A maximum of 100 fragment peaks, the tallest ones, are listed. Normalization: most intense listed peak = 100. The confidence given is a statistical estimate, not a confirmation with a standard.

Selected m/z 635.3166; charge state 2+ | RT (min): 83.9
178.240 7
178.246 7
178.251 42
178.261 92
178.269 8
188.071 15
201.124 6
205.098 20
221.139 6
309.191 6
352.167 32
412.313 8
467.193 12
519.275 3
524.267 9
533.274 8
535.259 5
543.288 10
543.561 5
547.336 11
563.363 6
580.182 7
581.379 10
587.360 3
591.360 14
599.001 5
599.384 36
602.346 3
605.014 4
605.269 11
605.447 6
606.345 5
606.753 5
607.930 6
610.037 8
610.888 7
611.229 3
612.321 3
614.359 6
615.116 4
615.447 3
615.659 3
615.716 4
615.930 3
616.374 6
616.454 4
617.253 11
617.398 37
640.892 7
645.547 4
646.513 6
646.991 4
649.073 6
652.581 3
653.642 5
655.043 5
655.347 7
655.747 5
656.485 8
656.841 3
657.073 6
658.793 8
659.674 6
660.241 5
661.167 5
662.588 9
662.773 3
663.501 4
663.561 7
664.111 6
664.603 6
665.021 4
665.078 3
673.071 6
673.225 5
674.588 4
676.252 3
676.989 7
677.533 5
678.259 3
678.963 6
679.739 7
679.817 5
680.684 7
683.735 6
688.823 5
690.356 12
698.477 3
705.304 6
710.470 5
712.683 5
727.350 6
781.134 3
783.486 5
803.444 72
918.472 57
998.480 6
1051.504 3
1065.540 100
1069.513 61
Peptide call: TVADRFLDFW (0.99)
Elemental formula: C61H84N14O16
Mass error: -0.3 ppm
Explained intensity: 39%
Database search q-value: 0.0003
Precursor neutral mass: 1268.619 Da
Assignments: 201.124 -> b2, 205.098 -> y1, 352.167 -> y2, 467.193 -> y3, 524.267 -> b9-H2O++, 533.274 -> b9++, 535.259 -> y8++, 543.288 -> b5, 690.356 -> b6, 727.350 -> y5, 803.444 -> b7, 918.472 -> b8, 998.480 -> y7, 1051.504 -> y8-H2O, 1065.540 -> b9, 1069.513 -> y8

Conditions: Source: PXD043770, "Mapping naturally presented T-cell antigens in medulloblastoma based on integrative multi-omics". The sample material stems from Homo sapiens. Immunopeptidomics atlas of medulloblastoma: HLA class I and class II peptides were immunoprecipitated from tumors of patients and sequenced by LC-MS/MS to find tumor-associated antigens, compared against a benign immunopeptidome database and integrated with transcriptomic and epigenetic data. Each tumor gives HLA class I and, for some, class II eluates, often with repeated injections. Tissue lysed in CHAPS buffer; HLA-I (W6/32) and HLA-II (Tü39/L243) immunoaffinity purification, TFA elution, ultrafiltration; some ZipTip C18 desalted, others direct injection; label-free DDA on Orbitrap Fusion Lumos. Sample conditions: material: brain tumor tissue; clinical group: medulloblastoma; extract: HLA class I immunoprecipitation (W6/32). A protease was not used on the sample before the peptides were measured. Instrument: Orbitrap Fusion Lumos; fragmentation: CID.